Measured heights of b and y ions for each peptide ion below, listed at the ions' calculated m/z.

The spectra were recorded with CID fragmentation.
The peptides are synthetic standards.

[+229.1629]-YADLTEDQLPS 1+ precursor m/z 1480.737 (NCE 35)
464.271	2	b2
579.298	19	b3
692.382	7	b4
793.429	6	b5
922.472	11	b6
1037.499	51	b7
1165.557	76	b8
1278.641	100	b9
1375.694	4	b10

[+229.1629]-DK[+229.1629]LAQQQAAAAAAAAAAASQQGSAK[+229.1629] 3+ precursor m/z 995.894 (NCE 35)
574.317	8	y10²⁺
702.455	12	b2
777.954	10	b11²⁺
1070.100	42	b19²⁺
1076.590	32	y9
1134.129	36	b20²⁺
1147.627	20	y10
1198.158	64	b21²⁺
1218.664	12	y11
1226.669	26	b22²⁺
1270.185	44	b23²⁺
1270.752	100	b7
1289.701	6	y12
1305.704	68	b24²⁺
1360.738	4	y13

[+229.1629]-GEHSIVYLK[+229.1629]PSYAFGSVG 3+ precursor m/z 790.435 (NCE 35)
377.208	2	b5²⁺
426.742	5	b6²⁺
466.230	1	y5
508.274	6	b7²⁺
564.816	2	b8²⁺
743.445	100	b9²⁺
753.409	2	b5
759.414	17	y12²⁺
791.971	1	b10²⁺
808.948	2	y13²⁺
835.488	2	b11²⁺
852.478	1	b6
884.415	16	y9
917.019	7	b12²⁺
952.538	13	b13²⁺
1026.072	6	b14²⁺
1054.583	3	b15²⁺
1098.099	4	b16²⁺
1241.673	2	y10

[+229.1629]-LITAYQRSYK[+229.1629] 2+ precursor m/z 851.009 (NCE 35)
343.254	71	b1
376.276	33	y1
455.769	4	y5²⁺
456.338	54	b2
537.301	3	y6²⁺
538.327	8	b7²⁺
539.339	31	y2
557.386	38	b3
572.819	5	y7²⁺
581.843	9	b8²⁺
623.343	10	y8²⁺
626.371	43	y3
628.423	38	b4
663.374	10	b9²⁺
679.885	16	y9²⁺
782.472	17	y4
791.486	27	b5
910.531	20	y5
919.545	18	b6
1073.594	46	y6
1075.646	21	b7
1144.631	46	y7
1162.678	8	b8
1245.679	100	y8
1325.741	20	b9
1358.763	81	y9